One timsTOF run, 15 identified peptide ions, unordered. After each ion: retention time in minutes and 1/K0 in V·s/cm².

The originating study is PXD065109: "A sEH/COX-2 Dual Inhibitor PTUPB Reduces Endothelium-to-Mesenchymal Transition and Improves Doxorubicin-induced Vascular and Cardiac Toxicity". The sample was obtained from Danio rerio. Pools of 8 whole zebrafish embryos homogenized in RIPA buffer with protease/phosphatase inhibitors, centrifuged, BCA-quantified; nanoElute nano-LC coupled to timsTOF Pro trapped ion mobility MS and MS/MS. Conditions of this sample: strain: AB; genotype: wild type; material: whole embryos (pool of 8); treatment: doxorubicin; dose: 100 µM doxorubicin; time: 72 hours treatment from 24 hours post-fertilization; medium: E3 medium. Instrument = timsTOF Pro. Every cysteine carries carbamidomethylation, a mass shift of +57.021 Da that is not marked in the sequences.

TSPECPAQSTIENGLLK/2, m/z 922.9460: 64.9 min, 1/K0 1.107
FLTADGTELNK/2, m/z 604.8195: 61.8 min, 1/K0 0.892
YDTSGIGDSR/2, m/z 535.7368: 22.6 min, 1/K0 0.822
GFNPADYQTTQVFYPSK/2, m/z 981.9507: 66.7 min, 1/K0 1.106
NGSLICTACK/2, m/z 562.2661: 26.0 min, 1/K0 0.839
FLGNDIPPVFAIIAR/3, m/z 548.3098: 69.0 min, 1/K0 0.833
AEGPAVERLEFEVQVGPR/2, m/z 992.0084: 67.9 min, 1/K0 1.129
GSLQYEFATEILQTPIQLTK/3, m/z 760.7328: 67.8 min, 1/K0 0.974
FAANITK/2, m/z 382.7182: 25.1 min, 1/K0 0.701
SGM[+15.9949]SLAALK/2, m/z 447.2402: 27.2 min, 1/K0 0.769
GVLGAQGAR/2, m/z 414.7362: 22.0 min, 1/K0 0.740
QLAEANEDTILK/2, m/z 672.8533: 61.3 min, 1/K0 0.921
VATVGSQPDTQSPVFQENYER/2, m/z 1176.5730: 57.9 min, 1/K0 1.175
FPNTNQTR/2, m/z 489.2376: 20.9 min, 1/K0 0.813
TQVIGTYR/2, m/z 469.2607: 25.8 min, 1/K0 0.795